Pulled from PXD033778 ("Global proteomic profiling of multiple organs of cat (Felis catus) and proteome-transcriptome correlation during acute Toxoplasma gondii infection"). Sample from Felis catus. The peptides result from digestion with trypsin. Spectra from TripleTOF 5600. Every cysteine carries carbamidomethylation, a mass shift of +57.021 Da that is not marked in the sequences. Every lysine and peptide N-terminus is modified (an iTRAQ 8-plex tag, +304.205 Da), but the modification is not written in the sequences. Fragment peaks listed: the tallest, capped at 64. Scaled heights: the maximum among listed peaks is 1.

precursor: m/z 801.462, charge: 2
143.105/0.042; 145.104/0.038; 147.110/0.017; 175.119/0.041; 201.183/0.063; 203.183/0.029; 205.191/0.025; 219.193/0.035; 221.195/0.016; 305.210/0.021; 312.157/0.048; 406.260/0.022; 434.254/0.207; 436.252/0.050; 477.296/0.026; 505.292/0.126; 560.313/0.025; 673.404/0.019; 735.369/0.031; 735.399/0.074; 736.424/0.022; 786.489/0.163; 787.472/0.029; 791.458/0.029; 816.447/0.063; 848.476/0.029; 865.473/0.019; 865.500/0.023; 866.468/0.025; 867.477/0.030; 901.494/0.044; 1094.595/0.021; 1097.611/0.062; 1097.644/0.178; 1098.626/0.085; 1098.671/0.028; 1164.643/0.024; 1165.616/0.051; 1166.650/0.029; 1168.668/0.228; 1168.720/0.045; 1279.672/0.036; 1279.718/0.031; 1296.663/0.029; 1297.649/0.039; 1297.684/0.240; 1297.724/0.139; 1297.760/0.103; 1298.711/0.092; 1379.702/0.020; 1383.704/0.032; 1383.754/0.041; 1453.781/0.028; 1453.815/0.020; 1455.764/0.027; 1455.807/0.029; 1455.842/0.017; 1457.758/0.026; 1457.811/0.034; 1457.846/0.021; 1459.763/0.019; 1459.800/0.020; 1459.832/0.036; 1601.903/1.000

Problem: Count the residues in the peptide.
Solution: 12 residues long.

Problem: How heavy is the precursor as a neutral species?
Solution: 1600.909 Da; that is (m/z − 1.00728) times 2.

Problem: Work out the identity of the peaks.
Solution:
175.119  y1
560.313  y5
673.404  y6
786.489  y7
901.494  y8
1097.644  y10
1168.668  y11
434.254  b1
505.292  b2
816.447  b5
406.260  a1
477.296  a2
312.157  int PVD
305.210  cleaved tag

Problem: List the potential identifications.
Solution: EAPVDLLSQIGR
P(correct): 99%

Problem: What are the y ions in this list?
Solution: y1, y5, y6, y7, y8, y10 and y11.

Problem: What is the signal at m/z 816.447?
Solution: The annotation at m/z 816.447 is b5, which stands for the first 5 residues (EAPVD), charge 1+.

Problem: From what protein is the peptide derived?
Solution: Transmembrane protein 109 (TMEM109, A0ABI8ANI3), residues 44 to 55.